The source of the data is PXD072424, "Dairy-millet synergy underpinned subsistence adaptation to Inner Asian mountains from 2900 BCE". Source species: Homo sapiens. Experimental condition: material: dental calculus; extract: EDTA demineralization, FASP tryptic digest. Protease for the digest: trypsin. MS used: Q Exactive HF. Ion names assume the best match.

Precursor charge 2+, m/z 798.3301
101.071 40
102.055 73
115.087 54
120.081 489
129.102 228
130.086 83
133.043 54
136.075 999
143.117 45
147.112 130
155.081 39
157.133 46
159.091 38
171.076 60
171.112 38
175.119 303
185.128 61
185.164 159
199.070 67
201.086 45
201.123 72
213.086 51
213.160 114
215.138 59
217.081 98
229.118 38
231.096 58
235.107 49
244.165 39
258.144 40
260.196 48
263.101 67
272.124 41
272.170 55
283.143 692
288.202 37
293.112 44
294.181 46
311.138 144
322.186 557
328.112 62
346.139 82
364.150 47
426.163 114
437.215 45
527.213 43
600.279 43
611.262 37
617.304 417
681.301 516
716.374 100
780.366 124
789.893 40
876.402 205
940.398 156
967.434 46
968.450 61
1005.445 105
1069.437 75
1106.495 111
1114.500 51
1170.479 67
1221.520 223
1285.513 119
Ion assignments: Imm-Y at 136.075, a2 at 283.143, y2 at 322.186, y5 at 681.301, Imm-F at 120.081, y5-64 at 617.304, y1 at 175.119, y10-64 at 1221.520, y7-64 at 876.402, y7 at 940.398, b2 at 311.138, y6 at 780.366, y10 at 1285.513, b3 at 426.163, y9-64 at 1106.495, y8-64 at 1005.445, y6-64 at 716.374, int DT at 217.081, int FDT-18 at 346.139, y8 at 1069.437, Imm-E at 102.055, int FD at 263.101, int DT-18 at 199.070, y9 at 1170.479, int TE at 231.096, Imm-C(cam) at 133.043, int TE-18 at 213.086, int FD-28 at 235.107, int FDT at 364.150, y3 at 437.215, b4 at 527.213
Best candidate: YFDTEC[+57.0215]VPM[+15.9949]N[+0.9840]FR
Estimated confidence: likely
Next best: YFDTEC[+57.0215]VP[+15.9949]MN[+0.9840]FR, long shot
Localization is not certain.
Protein: Protein Z-dependent protease inhibitor (SERPINA10, Q9UK55)
Neutral mass: 1594.646 Da